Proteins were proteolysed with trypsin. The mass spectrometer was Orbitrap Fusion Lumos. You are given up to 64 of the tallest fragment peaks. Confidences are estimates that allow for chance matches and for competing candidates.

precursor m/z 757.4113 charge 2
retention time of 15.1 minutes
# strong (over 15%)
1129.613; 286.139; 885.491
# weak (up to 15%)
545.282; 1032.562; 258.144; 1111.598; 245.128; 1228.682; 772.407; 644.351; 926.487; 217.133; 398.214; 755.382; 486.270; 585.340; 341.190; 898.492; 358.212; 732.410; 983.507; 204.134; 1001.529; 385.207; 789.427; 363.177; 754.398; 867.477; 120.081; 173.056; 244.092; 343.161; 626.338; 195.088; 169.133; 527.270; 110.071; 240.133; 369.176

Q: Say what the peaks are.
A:
- 204.134: y2 +GK
- 341.190: y3 +H
- 398.214: y4 +G
- 545.282: y5 +F
- 644.351: y6 +V
- 772.407: y7 +Q
- 885.491: y8 +L
- 1032.562: y9 +F
- 1129.613: y10 +P
- 1228.682: y11 +V
- 173.056: b2 +DG
- 286.139: b3 +I
- 385.207: b4 +V
- 755.382: y7-NH3
- 258.144: a3
- 195.088: internal GH
- 217.133: internal PF-CO
- 245.128: internal PF
- 358.212: internal PFL
- 486.270: internal PFLQ
- 585.340: internal PFLQV
- 732.410: internal PFLQVF
- 110.071: immonium H
- 120.081: immonium F

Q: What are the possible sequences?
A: DGIVPFLQVFGHGK (very high)